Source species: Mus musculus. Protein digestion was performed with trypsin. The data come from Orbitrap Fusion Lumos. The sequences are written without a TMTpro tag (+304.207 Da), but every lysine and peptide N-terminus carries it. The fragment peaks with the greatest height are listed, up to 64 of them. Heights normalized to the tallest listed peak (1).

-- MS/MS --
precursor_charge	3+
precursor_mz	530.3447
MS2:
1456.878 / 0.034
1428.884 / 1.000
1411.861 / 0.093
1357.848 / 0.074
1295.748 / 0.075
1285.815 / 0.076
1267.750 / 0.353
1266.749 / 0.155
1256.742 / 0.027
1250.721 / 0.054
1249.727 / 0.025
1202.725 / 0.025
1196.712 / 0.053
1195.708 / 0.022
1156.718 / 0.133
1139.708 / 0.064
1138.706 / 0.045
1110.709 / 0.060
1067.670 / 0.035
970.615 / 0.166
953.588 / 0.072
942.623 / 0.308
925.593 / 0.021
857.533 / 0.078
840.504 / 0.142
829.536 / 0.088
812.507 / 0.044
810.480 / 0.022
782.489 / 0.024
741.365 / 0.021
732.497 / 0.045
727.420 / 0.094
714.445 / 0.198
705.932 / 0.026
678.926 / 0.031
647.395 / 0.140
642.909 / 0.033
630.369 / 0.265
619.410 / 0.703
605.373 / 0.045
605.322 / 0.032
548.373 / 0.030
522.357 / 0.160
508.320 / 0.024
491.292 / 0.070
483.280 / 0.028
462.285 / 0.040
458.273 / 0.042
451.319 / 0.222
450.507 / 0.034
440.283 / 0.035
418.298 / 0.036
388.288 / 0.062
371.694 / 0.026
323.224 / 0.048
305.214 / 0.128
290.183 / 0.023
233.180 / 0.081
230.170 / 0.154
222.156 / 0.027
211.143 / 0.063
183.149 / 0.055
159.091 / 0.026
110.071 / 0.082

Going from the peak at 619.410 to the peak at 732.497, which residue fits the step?
The step is 113.087; leucine or isoleucine (L/I) has residue mass 113.084 and matches it.

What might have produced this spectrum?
{"WRPLLPAK": "99%"}

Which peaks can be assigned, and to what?
mz,ion
159.091,W immonium
305.214,tag ion
451.319,y1
491.292,b1
522.357,y2
619.410,y3
630.369,b2-NH3
647.395,b2
727.420,b3-NH3
732.497,y4
829.536,a4
840.504,b4-NH3
857.533,b4
942.623,y6
953.588,b5-NH3
970.615,b5
1067.670,b6
1110.709,a7
1138.706,b7

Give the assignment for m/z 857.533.
m/z 857.533 represents b4, namely the first 4 residues (WRPL), charge 1+.

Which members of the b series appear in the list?
b1, b2, b4, b5, b6 and b7.